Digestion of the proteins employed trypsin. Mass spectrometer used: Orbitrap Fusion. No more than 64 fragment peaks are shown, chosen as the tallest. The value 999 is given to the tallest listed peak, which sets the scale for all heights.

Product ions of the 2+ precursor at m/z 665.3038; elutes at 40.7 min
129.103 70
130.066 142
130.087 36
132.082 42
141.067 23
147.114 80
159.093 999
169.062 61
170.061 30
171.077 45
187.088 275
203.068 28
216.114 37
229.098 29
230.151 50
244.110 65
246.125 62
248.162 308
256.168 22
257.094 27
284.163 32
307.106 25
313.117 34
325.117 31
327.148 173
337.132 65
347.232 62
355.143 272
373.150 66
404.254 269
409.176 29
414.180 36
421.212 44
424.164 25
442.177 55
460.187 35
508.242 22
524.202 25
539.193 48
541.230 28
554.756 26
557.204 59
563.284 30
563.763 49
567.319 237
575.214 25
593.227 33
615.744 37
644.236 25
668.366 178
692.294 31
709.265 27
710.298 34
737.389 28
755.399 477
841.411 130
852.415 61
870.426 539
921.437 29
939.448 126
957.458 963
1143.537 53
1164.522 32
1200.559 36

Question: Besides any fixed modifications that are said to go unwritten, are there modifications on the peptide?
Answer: No.

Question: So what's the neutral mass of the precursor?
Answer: Taking the proton mass 1.00728 off the m/z and then multiplying by 2 gives 1328.593 Da.

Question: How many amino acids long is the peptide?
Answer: Length: 12 residues.

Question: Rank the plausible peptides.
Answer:
1. EGWSDSTYGVTK (very strong, 99%)

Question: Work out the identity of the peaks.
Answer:
y1	147.114
y2	248.162
y3	347.232
y4	404.254
y5	567.319
y6	668.366
y7	755.399
y8	870.426
y9	957.458
y10	1143.537
y11	1200.559
b3	373.150
b4	460.187
b5	575.214
y1-H2O	129.103
y1-NH3	130.087
y2-H2O	230.151
y7-H2O	737.389
y8-H2O	852.415
y9-H2O	939.448
y10-NH3(2+)	563.763
b2-H2O	169.062
b3-H2O	355.143
b4-H2O	442.177
b5-H2O	557.204
b6-H2O	644.236
internal SD	203.068
internal GW-CO	216.114
internal GW	244.110
internal STYG	409.176
internal TYGV	421.212
imm. W	159.093

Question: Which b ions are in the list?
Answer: b3, b4 and b5.